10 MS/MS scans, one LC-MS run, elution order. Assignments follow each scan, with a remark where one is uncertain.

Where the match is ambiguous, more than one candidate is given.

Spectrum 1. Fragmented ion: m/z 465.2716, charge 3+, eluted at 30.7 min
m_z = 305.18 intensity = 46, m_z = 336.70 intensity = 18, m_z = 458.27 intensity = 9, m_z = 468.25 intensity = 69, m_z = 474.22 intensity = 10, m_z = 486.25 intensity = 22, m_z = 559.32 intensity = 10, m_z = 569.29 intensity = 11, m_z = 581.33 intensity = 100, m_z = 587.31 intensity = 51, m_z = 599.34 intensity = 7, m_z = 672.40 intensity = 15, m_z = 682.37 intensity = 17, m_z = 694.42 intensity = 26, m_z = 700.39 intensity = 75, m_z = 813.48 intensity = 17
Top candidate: LTKEDIILYSAK
How sure: 90%
Interpreted peaks: 474.22 = internal-TKED, 569.29 = b5-H2O, 581.33 = y5, 587.31 = b5, 682.37 = b6-H2O, 694.42 = y6, 700.39 = b6, 813.48 = b7

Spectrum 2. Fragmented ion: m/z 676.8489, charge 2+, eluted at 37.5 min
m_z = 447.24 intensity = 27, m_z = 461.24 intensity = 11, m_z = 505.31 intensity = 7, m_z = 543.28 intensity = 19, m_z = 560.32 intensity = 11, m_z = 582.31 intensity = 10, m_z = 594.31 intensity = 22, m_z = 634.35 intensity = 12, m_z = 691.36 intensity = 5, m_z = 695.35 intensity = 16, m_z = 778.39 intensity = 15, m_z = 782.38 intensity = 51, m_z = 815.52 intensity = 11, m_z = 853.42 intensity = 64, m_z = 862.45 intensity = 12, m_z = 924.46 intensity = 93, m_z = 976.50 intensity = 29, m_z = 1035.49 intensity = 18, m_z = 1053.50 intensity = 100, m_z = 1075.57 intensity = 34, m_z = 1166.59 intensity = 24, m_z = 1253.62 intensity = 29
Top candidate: VSIEAASTFGWGK
How sure: 99%
Interpreted peaks: 447.24 = y4, 594.31 = y5, 695.35 = y6, 782.38 = y7, 853.42 = y8, 924.46 = y9, 1035.49 = y10-H2O, 1053.50 = y10, 1166.59 = y11, 1253.62 = y12

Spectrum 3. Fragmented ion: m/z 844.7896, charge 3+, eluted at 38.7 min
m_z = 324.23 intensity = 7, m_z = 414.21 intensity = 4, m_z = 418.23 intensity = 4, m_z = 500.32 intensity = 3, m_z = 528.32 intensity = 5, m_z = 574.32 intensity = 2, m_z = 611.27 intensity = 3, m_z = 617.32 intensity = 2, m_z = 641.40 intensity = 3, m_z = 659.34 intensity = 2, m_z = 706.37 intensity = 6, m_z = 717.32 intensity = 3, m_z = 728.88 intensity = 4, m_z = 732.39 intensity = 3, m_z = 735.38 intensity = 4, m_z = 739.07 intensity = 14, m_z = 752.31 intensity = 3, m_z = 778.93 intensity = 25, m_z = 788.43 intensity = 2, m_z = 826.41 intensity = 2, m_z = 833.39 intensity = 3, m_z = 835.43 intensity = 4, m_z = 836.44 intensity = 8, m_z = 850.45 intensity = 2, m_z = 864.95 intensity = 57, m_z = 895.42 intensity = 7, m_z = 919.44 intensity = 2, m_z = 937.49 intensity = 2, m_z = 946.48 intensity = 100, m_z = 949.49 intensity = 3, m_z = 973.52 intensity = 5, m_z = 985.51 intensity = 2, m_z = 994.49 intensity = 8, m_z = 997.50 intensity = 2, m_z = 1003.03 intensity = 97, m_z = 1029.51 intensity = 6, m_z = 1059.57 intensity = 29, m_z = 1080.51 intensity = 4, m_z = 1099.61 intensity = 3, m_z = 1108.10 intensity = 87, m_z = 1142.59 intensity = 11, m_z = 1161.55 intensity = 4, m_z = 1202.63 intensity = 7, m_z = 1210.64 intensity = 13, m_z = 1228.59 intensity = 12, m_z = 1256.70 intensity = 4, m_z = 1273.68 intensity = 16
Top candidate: LGFPILYGDGSRPSVLQSAGVSSPK
How sure: 99%
Interpreted peaks: 418.23 = y4, 500.32 = a5, 528.32 = b5, 574.32 = y6, 641.40 = b6, 732.39 = y8, 739.07 = y22(3+), 778.93 = y16(2+), 836.44 = y17(2+), 864.95 = y18(2+), 937.49 = y19-H2O(2+), 946.48 = y19(2+), 1003.03 = y20(2+), 1059.57 = y21(2+), 1108.10 = y22(2+), 1256.70 = y13

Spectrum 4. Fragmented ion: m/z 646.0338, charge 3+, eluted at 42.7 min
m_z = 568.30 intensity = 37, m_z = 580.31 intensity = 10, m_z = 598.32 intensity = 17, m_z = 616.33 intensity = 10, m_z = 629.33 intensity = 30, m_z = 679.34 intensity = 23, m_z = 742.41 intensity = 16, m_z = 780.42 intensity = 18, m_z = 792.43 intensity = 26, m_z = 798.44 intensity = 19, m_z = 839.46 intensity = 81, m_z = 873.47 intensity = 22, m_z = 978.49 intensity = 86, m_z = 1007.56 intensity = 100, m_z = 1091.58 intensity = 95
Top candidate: SLLSNTISLPAPLIEDPR
How sure: 90%
Interpreted peaks: 568.30 = internal-PLIED, 598.32 = b6-H2O, 616.33 = b6, 629.33 = y5, 742.41 = y6, 798.44 = b8-H2O, 839.46 = y7, 1007.56 = y9
Probable second peptide in the scan: AQLGEIFELDR, charge 2, m/z 645.84; its peaks: 679.34 = y5, 792.43 = y6, 978.49 = y8, 1091.58 = y9

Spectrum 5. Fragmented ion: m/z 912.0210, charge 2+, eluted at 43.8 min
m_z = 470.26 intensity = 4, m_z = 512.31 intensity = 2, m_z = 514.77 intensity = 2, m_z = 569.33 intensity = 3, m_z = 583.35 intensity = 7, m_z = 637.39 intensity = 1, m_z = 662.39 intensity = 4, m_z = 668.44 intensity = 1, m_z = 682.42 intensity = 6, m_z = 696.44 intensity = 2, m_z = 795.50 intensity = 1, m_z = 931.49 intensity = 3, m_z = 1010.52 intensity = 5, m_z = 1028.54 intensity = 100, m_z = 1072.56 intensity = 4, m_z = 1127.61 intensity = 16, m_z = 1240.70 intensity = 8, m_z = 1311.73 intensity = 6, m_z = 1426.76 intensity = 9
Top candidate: LGLIDALVPPGDVLSTSR
How sure: 90%
Interpreted peaks: 512.31 = b5, 514.77 = y10(2+), 583.35 = b6, 662.39 = y6, 668.44 = a7, 696.44 = b7, 795.50 = b8, 931.49 = y9, 1010.52 = y10-H2O, 1028.54 = y10, 1127.61 = y11, 1240.70 = y12, 1311.73 = y13, 1426.76 = y14

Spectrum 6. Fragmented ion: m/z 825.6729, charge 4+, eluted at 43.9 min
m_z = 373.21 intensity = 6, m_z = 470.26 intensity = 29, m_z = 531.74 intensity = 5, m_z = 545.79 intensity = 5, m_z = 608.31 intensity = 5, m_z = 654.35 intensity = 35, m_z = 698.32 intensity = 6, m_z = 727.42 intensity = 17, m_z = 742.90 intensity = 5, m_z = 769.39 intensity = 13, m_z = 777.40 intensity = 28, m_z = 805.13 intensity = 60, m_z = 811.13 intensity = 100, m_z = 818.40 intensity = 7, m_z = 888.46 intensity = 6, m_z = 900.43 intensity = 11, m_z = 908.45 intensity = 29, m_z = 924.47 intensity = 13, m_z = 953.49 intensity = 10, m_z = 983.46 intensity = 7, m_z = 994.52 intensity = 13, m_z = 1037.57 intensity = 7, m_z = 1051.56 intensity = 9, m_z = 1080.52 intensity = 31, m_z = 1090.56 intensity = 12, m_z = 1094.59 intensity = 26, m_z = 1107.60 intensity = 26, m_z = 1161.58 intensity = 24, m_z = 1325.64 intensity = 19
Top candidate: LLKGSYDFLGLNYYVTQYAHALDPSPPEK
How sure: 90%
Interpreted peaks: 373.21 = y3, 470.26 = y4, 545.79 = y10(2+), 654.35 = y6, 742.90 = b13(2+), 769.39 = y7, 777.40 = y14(2+), 818.40 = y15-NH3(2+), 908.45 = y16(2+), 924.47 = b8, 953.49 = y9, 1037.57 = b9, 1090.56 = y10, 1094.59 = b10, 1161.58 = y11

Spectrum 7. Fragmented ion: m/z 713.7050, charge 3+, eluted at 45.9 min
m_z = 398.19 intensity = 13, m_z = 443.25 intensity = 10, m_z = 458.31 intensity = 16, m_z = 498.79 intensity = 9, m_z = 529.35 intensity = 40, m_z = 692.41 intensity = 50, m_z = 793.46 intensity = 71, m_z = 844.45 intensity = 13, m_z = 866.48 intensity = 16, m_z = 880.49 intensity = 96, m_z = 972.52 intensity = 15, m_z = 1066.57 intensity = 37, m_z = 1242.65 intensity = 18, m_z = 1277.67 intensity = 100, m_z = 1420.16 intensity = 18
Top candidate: DLITNGFTPNWSTYAALVR
How sure: 90%
Interpreted peaks: 443.25 = b4, 458.31 = y4, 529.35 = y5, 692.41 = y6, 793.46 = y7, 880.49 = y8, 1066.57 = y9, 1277.67 = y11

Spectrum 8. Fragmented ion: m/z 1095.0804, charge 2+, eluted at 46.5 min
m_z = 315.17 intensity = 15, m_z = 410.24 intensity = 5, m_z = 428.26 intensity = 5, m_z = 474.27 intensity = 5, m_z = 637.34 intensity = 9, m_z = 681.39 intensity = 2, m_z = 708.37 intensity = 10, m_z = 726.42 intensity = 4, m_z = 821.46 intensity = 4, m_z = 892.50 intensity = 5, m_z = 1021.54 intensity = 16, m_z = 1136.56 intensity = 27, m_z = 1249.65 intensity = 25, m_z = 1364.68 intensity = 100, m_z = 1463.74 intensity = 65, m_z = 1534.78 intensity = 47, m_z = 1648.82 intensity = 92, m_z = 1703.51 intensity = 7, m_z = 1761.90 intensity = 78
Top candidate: INSILNAVDIDEALAYGLER
How sure: 99%
Interpreted peaks: 315.17 = b3, 410.24 = b4-H2O, 474.27 = y4, 637.34 = y5, 708.37 = y6, 726.42 = b7, 821.46 = y7, 892.50 = y8, 1021.54 = y9, 1136.56 = y10, 1249.65 = y11, 1364.68 = y12, 1463.74 = y13, 1534.78 = y14, 1648.82 = y15, 1761.90 = y16

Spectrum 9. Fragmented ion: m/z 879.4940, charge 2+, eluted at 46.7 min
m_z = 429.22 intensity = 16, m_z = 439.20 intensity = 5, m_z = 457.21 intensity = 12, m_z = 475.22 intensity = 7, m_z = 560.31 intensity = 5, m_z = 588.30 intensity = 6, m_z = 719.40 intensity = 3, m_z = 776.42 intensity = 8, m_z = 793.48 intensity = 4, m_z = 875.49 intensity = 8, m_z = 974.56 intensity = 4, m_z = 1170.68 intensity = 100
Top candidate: EPTFIPVVVGLLDSSGK
How sure: 90%
Interpreted peaks: 457.21 = b4-H2O, 475.22 = b4, 588.30 = b5, 719.40 = y7, 776.42 = y8, 875.49 = y9, 974.56 = y10, 1170.68 = y12

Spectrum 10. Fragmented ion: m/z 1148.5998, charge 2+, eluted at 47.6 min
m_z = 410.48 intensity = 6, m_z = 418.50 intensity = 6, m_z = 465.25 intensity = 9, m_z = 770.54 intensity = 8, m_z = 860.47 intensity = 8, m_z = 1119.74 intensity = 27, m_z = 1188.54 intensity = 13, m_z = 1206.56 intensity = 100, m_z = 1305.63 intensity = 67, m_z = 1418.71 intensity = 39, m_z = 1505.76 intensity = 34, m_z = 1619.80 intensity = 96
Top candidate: LVFGFLNSLVGSESEELAAASR
How sure: 60%
Interpreted peaks: 860.47 = b8-H2O, 1206.56 = y12, 1305.63 = y13, 1418.71 = y14, 1505.76 = y15, 1619.80 = y16

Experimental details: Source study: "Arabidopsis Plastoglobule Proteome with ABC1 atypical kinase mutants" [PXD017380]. organism=Arabidopsis thaliana. Enzymatic digestion was performed using trypsin. Instrument | Q Exactive.